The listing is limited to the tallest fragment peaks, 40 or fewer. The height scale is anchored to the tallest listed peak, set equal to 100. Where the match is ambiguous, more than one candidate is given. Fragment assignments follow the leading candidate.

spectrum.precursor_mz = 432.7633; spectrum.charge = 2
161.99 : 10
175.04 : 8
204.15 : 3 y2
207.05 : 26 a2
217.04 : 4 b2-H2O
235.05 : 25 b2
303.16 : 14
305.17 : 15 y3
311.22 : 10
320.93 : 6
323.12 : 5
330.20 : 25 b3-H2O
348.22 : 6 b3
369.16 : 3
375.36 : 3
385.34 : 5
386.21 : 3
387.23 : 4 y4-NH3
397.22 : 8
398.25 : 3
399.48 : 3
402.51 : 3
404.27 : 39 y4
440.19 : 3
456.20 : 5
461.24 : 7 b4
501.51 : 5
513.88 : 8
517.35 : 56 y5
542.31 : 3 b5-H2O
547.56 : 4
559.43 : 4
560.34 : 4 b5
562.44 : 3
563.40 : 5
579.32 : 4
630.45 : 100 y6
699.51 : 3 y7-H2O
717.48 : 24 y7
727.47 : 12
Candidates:
1. FSLLVTGK (confident, 99%)
Formula: C41H69N9O11 | Monoisotopic mass: 863.5117 Da | Precursor mass error: +0.5 ppm | Bonds covered: 6 of 7 | Neutral mass: 863.512 Da

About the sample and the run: The study's record names Mus musculus and Rattus norvegicus. Sample details: material: brain membrane fraction; treatment: affinity purification with anti-NRX1A; method: Orbitrap Elite, CID top10. The enzyme used for digestion was trypsin. Fragment masses are of low resolution, good to about 0.5 m/z.